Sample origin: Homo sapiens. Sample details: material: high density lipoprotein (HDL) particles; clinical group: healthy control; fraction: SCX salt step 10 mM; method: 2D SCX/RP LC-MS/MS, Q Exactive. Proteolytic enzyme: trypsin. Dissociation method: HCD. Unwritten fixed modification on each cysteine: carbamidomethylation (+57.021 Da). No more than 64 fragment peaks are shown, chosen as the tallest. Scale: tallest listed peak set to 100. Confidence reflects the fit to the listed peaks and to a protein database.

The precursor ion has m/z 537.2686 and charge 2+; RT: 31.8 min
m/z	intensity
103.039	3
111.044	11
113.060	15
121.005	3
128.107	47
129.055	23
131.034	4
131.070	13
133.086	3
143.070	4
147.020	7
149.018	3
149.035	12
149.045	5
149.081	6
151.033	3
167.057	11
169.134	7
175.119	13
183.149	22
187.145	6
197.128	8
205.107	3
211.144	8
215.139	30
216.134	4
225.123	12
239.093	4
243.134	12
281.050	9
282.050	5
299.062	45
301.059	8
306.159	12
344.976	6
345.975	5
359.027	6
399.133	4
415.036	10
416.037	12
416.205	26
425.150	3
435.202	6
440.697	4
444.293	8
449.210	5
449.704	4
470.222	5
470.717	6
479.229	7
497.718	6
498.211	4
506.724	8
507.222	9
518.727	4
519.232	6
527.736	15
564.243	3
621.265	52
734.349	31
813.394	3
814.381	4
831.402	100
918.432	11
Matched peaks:
175.119: y1+
306.159: y2+
435.202: y3+
564.243: y4+
621.265: y5+
734.349: y6+
831.402: y7+
416.205: y7++
918.432: y8+
243.134: b2+
813.394: y7-H2O+
814.381: y7-NH3+
225.123: b2-H2O+
128.107: a1+
215.139: a2+
183.149: internal PL-CO
211.144: internal PL
Best hit: [Acetyl]-LSPLGEEMR
ID confidence: very strong
Formula: C45H76N12O16S; Error: +0.3 ppm; Matched intensity: 52%; From protein: Apolipoprotein A-I (APOA1, P02647); Position in protein: 165-173